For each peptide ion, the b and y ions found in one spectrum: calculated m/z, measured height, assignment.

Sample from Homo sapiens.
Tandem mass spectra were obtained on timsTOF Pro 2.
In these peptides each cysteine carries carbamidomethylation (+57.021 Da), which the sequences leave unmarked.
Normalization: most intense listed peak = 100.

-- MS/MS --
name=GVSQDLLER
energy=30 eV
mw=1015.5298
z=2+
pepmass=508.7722
#mass | Intensity | ion
244.129 | 64 | b(3)
304.162 | 64 | y(2)
417.246 | 100 | y(3)
530.330 | 42 | y(4)
600.299 | 57 | b(6)
645.357 | 39 | y(5)

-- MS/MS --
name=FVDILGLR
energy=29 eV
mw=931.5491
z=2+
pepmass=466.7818
#mass | Intensity | ion
247.144 | 9 | b(2)
288.203 | 11 | y(2)
345.224 | 17 | y(3)
362.171 | 27 | b(3)
458.309 | 25 | y(4)
571.393 | 63 | y(5)
588.339 | 8 | b(5)
686.420 | 100 | y(6)
785.488 | 9 | y(7)

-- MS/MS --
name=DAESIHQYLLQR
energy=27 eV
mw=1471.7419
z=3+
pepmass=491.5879
#mass | Intensity | ion
416.262 | 99 | y(3)
479.267 | 55 | y(7)^2+
529.346 | 98 | y(4)
535.809 | 74 | y(8)^2+
579.325 | 96 | y(9)^2+
643.846 | 80 | y(10)^2+
679.365 | 71 | y(11)^2+
692.409 | 51 | y(5)
820.468 | 100 | y(6)
957.526 | 32 | y(7)